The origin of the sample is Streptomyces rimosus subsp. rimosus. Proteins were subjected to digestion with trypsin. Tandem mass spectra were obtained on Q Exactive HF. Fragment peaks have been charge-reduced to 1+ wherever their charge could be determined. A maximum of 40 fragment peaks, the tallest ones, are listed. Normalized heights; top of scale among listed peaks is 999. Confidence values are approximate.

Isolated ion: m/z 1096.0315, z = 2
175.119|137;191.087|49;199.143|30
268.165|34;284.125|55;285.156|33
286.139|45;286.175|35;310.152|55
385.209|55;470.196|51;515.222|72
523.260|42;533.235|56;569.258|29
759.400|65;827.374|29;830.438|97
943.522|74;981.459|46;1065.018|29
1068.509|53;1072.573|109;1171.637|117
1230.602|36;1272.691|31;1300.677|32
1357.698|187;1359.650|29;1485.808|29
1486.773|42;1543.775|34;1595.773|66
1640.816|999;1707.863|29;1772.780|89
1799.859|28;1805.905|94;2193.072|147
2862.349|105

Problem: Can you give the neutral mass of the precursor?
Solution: Subtract 1.00728 from the m/z and multiply the result by 2: 2190.048 Da.

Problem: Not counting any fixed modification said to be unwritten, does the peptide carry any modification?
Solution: No modification to report.

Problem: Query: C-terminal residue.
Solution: Arginine [R].

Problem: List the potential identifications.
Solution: {"GTSFGTPGEGEVELAEQIVDR": 0.99}

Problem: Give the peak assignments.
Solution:
- 175.119: y1
- 759.400: y6
- 830.438: y7
- 943.522: y8
- 1072.573: y9
- 1171.637: y10
- 1300.677: y11
- 1357.698: y12
- 1543.775: y14
- 1640.816: y15
- 533.235: b6-H2O
- 284.125: int PGE
- 286.139: int GEV
- 569.258: int PGEGEV

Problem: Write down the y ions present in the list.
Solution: y1, y6, y7, y8, y9, y10, y11, y12, y14 and y15.

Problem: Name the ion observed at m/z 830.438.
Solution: m/z 830.438: y7, the last 7 residues (AEQIVDR), charge 1+.

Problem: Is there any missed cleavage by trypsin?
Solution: None were missed.